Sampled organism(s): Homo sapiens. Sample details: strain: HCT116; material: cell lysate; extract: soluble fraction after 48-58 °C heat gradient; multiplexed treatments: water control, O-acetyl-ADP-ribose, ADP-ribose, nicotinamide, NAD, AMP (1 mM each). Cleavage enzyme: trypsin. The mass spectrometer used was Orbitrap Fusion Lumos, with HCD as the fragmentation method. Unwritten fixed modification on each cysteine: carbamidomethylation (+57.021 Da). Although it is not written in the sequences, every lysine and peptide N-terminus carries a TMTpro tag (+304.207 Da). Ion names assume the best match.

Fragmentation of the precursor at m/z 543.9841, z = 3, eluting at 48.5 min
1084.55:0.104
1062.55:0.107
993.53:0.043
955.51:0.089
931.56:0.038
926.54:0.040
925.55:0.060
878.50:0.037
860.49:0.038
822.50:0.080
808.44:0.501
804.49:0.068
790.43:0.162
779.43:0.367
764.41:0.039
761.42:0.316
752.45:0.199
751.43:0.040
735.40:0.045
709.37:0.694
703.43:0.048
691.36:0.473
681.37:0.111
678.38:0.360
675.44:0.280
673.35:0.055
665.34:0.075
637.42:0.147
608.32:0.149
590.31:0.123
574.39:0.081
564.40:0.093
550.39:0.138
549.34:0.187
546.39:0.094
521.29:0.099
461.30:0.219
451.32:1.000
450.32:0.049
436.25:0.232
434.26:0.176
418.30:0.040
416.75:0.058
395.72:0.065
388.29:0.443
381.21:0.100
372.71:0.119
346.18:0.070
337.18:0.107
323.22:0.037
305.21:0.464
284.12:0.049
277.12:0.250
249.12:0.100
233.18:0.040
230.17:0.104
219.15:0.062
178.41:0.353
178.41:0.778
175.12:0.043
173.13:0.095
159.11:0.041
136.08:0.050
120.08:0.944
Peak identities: 451.32 is y1 +K | 550.39 is y2 +V | 637.42 is y3 +S | 752.45 is y4 +D | 436.25 is b1 +M | 549.34 is b2 +L | 678.38 is b3 +E | 779.43 is b4 +T | 878.50 is b5 +V | 993.53 is b6 +D | 761.42 is b4-H2O | 860.49 is b5-H2O | 1062.55 is b7-H2O | 751.43 is a4 | 305.21 is cleaved tag
Peptide candidates: {"MLETVDSVK": 0.99}
Chemical formula: C59[13C]14H126N12[15N]4O22S; Theoretical neutral mass: 1628.9304 Da; Precursor error: +0.0 ppm; Intensity explained: 31%; Backbone bonds with an ion: 8 of 8; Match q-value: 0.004; Measured neutral mass: 1628.930 Da; Peptide ends: one end was not made by the enzyme; Residues the ladder does not order: none